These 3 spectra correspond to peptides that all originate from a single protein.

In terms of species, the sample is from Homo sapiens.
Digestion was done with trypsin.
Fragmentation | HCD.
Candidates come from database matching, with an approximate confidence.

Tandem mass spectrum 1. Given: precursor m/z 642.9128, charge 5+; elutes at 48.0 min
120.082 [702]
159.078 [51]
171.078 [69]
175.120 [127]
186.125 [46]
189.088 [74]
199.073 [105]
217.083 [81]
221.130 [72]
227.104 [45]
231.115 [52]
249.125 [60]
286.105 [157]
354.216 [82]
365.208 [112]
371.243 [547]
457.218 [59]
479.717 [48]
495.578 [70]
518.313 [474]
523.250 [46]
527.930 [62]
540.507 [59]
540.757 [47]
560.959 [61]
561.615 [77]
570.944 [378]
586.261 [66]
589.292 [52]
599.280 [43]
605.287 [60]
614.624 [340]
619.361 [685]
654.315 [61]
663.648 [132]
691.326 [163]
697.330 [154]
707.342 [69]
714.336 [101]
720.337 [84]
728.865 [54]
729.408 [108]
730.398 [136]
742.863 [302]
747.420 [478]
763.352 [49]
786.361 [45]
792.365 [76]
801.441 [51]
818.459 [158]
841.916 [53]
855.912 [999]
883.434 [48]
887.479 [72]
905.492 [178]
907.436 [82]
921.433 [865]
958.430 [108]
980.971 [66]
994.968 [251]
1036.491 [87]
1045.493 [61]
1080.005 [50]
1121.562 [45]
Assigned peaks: 855.912 b15++; 921.433 b16++; 120.082 immonium F; 619.361 y5; 371.243 y3; 747.420 y6; 518.313 y4; 570.944 b15+++; 614.624 b16+++; 742.863 b13++; 994.968 b17++; 905.492 y8; 818.459 y7; 697.330 b18+++; 730.398 y6-NH3; 663.648 b17+++; 175.120 y1; 365.208 y6-H2O++; 729.408 y6-H2O; 958.430 b8; 199.073 int. SE-H2O; 1036.491 b18-H2O++; 354.216 y3-NH3; 217.083 int. SE; 189.088 int. TS; 221.130 int. FT-CO; 887.479 y8-H2O; 495.578 b13+++; 707.342 b12++; 171.078 int. TS-H2O; 586.261 b5; 527.930 b14+++; 1045.493 b18++; 249.125 int. FT; 457.218 b4; 231.115 int. FT-H2O; 159.078 int. SA; 1080.005 b19-H2O++; 479.717 b8++; 186.125 y3++; 1121.562 y10; 227.104 int. PE
Proposed peptide: GRNEEKEDLRGEAPEMFTSESAQTFPVR (99%)

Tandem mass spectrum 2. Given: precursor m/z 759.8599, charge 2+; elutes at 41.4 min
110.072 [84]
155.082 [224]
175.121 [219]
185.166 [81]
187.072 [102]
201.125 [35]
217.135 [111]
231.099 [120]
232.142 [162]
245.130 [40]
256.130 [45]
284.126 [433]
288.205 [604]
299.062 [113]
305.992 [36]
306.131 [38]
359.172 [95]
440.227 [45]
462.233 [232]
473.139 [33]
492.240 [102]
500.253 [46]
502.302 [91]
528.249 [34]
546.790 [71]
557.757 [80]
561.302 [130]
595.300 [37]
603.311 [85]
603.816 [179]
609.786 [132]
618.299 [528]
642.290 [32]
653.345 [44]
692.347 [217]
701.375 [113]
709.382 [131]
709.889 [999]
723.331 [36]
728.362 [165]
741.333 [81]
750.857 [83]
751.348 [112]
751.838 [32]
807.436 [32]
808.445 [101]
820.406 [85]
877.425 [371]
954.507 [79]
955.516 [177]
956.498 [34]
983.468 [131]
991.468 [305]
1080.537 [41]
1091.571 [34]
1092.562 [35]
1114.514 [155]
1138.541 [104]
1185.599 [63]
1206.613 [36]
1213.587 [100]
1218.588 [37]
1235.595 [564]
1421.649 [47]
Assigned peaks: 1235.595 y11; 618.299 y11++; 284.126 b3; 877.425 y8; 991.468 y9; 462.233 y4; 155.082 b2; 175.121 y1; 692.347 y6; 232.142 y2; 609.786 y11-NH3++; 561.302 y5; 231.099 int. TE; 751.348 parent-NH3++; 217.135 int. PF-CO; 1138.541 y10; 187.072 int. GE; 359.172 int. PFN; 820.406 y7; 750.857 parent-H2O++; 1421.649 y13; 500.253 a5; 256.130 a3; 245.130 int. PF; 201.125 int. VT; 528.249 b5; 642.290 b6
Proposed peptide: PGEPFNGQMVTEGR (99%)

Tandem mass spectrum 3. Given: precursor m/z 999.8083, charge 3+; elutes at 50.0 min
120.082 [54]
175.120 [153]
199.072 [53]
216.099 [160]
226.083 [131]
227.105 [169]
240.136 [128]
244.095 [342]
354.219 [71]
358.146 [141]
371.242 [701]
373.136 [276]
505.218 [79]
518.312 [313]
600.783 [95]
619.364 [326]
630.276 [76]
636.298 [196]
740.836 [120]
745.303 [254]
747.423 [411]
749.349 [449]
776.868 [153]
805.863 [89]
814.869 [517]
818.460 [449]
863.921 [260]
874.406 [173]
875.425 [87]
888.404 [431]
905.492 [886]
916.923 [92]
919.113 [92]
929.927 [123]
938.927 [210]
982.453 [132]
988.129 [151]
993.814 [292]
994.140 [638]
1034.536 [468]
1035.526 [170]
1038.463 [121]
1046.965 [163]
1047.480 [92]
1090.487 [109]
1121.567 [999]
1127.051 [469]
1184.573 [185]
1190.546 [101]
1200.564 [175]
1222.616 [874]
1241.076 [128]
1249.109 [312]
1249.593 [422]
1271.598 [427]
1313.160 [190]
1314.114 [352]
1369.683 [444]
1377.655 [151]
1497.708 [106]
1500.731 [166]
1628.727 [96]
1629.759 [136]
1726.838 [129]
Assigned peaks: 1121.567 y10; 905.492 y8; 1222.616 y11; 371.242 y3; 994.140 parent-NH3+++; 814.869 b14++; 1127.051 y20++; 1034.536 y9; 749.349 b13++; 818.460 y7; 1369.683 y12; 888.404 b15++; 1271.598 b11; 747.423 y6; 244.095 b2; 619.364 y5; 518.312 y4; 1249.109 y22++; 993.814 parent-H2O+++; 373.136 b3; 863.921 y15++; 745.303 b6; 938.927 b16++; 636.298 b11++; 1313.160 y23++; 1184.573 y21++; 1200.564 b10; 227.105 int. PE; 1500.731 y13; 1046.965 b18++; 216.099 a2; 175.120 y1; 1377.655 y24++; 358.146 int. PEM; 1629.759 y14; 982.453 b17++; 226.083 b2-H2O; 1726.838 y15; 929.927 b16-H2O++; 1038.463 b18-NH3++; 740.836 b13-NH3++; 1090.487 b19++; 1497.708 b13; 1628.727 b14; 600.783 b10++; 805.863 b14-H2O++; 505.218 int. PEMF; 630.276 b5; 354.219 y3-NH3; 120.082 immonium F
Proposed peptide: NEEKEDLRGEAPEMFTSESAQTFPVR (99%)

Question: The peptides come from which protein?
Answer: Thrombospondin type-1 domain-containing protein 4 (THSD4, Q6ZMP0).

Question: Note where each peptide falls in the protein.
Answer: PGEPFNGQMVTEGR (543-556), GRNEEKEDLRGEAPEMFTSESAQTFPVR (565-592), NEEKEDLRGEAPEMFTSESAQTFPVR (567-592).

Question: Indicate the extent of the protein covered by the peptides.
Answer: Out of 1018 residues, 42; that is 4%.